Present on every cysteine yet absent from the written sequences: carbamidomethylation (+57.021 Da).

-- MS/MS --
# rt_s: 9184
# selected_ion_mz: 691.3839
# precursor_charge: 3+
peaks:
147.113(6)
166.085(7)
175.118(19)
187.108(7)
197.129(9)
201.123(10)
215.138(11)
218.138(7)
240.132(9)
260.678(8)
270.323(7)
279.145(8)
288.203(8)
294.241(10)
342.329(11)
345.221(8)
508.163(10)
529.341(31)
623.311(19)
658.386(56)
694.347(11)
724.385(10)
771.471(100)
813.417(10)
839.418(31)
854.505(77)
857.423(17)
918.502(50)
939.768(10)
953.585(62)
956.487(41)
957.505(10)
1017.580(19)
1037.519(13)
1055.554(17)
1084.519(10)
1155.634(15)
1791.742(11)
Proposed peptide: ELEKLEDVVVM[+15.9949]LEQILR, 99%
Modified residues: oxidation on M11
Formula: C91H158N22O30S
Error: +3.1 ppm
Explained intensity: 63%
Cleavages seen: 9 of 16
Species: Mytilus edulis
Order not shown by the fragments: E1-D7, Q14-I15
Fragment ions:
175.118: y1
288.203: y2
529.341: y4
658.386: y5
771.471: y6
918.502: y7
1017.580: y8
857.423: b7
956.487: b8
1055.554: b9
854.505: y7-CH4SO
724.385: b6-H2O
839.418: b7-H2O
215.138: a2

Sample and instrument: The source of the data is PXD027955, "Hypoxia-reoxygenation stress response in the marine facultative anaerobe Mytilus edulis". Sample source (organism): Mytilus edulis. Recorded for this sample: material: digestive gland mitochondria; extract: phosphoprotein enrichment; treatment: hypoxia-reoxygenation (10 min anoxia, 15 min reoxygenation). Protein cleavage by trypsin. Mass spectrometer: Q Exactive.